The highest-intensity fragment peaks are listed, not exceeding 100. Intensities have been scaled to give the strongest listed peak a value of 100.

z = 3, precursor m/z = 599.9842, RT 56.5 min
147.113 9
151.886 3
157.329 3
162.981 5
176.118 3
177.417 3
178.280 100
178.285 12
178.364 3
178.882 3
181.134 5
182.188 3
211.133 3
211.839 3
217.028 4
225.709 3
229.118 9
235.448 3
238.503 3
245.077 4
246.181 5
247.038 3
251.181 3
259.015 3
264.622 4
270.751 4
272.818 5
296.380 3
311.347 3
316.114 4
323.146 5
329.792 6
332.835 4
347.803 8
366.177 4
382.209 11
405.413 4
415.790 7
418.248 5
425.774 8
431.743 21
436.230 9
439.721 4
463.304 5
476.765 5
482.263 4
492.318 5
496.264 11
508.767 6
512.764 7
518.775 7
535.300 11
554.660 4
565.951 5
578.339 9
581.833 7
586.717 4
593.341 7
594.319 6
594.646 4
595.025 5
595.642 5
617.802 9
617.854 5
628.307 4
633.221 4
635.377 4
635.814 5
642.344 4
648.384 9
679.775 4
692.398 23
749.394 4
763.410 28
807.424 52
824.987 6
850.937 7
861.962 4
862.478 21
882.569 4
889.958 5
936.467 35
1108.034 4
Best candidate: GQHIVLDVEDGEFVLK
Confidence: confident
Modified residues: none; Monoisotopic mass: 1796.9309 Da; Precursor mass error: -0.1 ppm; Matched intensity: 38%; Backbone bonds with an ion: 10 of 15; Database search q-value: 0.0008; From protein: Class III stress response-related ATPase (SC09_Contig26orf00024, A0A0D1KVK5); Residues: 789-804; Observed mass: 1796.931 Da; Stretches of unproven order: G1-H3, E12-L15
Annotation:
  147.113 y1
  323.146 b3
  382.209 b7++
  431.743 b8++
  436.230 b4
  463.304 internal HIVL
  496.264 b9++
  535.300 b5
  635.377 y5
  648.384 b6
  692.398 y6
  763.410 b7
  807.424 y7
  861.962 y15-H2O++
  862.478 b8
  936.467 y8

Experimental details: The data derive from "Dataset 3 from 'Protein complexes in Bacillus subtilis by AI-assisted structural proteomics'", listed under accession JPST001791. Taxon: Bacillus subtilis subsp. subtilis str. 168. Experimental condition: strain: 168; material: cells, soluble proteome; treatment: in-cell crosslinking with DSSO; extract: crosslinked peptides enriched by cation exchange and size exclusion chromatography. Enzyme: trypsin. Instrument for these spectra: Orbitrap Fusion Lumos.